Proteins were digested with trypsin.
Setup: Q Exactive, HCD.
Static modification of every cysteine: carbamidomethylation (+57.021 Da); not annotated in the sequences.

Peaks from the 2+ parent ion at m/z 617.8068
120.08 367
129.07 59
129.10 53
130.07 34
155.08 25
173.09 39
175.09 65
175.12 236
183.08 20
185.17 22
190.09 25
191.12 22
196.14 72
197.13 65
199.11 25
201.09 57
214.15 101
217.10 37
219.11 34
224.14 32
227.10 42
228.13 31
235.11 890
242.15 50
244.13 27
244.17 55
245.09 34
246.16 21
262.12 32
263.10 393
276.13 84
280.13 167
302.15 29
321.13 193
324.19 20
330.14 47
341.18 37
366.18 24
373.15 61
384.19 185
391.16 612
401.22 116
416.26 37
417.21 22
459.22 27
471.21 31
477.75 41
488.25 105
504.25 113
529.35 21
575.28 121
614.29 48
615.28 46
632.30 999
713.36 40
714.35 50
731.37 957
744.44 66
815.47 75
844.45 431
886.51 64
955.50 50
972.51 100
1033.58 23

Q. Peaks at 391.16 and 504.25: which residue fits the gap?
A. Measured gap 113.09 versus residue mass 113.08: a match to leucine or isoleucine (L/I).

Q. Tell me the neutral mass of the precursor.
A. The value is 1233.599 Da, the product of (m/z − 1.00728) and 2.

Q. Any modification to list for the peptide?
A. No modification to report.

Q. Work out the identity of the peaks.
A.
y6 632.30
y7 731.37
a2 235.11
b3 391.16
y8 844.45
b2 263.10
immonium F 120.08
y1 175.12
y3-NH3 384.19
y5 575.28
y3 401.22
b4 504.25
y4 488.25
int(QI-CO) 214.15
y9 972.51
int(FQ) 276.13
b3-H2O 373.15
y7-NH3 714.35
int(QI) 242.15
y6-H2O 614.29
y6-NH3 615.28
int(PE) 227.10
y9-H2O++ 477.75
y7-H2O 713.36
b2-H2O 245.09
int(VGS) 244.13
int(PE-CO) 199.11

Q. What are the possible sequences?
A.
1) DFQIVGSSPER, probability 0.99